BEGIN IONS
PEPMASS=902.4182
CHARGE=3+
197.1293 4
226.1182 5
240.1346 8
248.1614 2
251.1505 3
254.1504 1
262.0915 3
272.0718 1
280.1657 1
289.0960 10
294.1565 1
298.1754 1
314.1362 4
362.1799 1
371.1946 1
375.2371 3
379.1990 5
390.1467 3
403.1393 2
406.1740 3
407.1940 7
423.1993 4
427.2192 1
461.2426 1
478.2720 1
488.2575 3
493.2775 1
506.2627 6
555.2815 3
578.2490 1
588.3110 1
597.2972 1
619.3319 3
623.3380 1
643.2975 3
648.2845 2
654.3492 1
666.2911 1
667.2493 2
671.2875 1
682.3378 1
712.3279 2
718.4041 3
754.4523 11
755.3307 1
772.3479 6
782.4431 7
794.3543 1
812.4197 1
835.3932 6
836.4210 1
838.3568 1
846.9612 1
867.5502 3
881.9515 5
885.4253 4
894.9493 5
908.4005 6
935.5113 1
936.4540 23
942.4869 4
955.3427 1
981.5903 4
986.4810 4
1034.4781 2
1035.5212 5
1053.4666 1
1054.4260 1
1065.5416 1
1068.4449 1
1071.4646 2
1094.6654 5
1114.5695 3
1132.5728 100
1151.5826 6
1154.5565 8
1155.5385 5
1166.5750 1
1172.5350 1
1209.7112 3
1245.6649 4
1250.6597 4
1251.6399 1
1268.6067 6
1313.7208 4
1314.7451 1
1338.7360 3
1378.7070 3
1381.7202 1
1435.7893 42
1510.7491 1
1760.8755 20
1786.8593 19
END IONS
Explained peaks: 248.1614: y2 +TK, 619.3319: y5 +EEL, 835.3932: y7 +SE, 936.4540: y8 +T, 1035.5212: y9 +V, 1132.5728: y10 +P, 1245.6649: y11 +L, 623.3380: y11++, 407.1940: b4, 506.2627: b5 +V, 666.2911: b6 +C[Carbamidomethyl], 794.3543: b7 +Q, 908.4005: b8 +N, 1071.4646: b9 +Y, 1114.5695: y10-H2O, 226.1182: b3-H2O, 488.2575: b5-H2O, 648.2845: b6-H2O, 1053.4666: b9-H2O, 1054.4260: b9-NH3, 379.1990: a4, 280.1657: internal-PVT-H2O, 298.1754: internal-PVT, 390.1467: internal-TC[Carbamidomethyl]Q, 403.1393: internal-C[Carbamidomethyl]QN, 406.1740: internal-QNY, 643.2975: internal-PVTSEE
Sequence: ATAYVC[Carbamidomethyl]QNYTC[Carbamidomethyl]QLPVTSEEELTK
Confidence: secure
Other contenders: -
Modified residues: carbamidomethylation on C6 and carbamidomethylation on C11
Chemical formula: C115H181N29O42S2
Precursor error: -1.2 ppm
Intensity explained: 43%
Order taken from the database: A1-Y4, T10-Q12, S17-E18, E19-L21, T22-K23

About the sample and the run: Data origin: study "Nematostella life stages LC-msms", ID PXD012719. The sample under study is from Nematostella vectensis. The protease used was trypsin. Instrument: Q Exactive. Note that fragments of known charge are reported as if singly charged.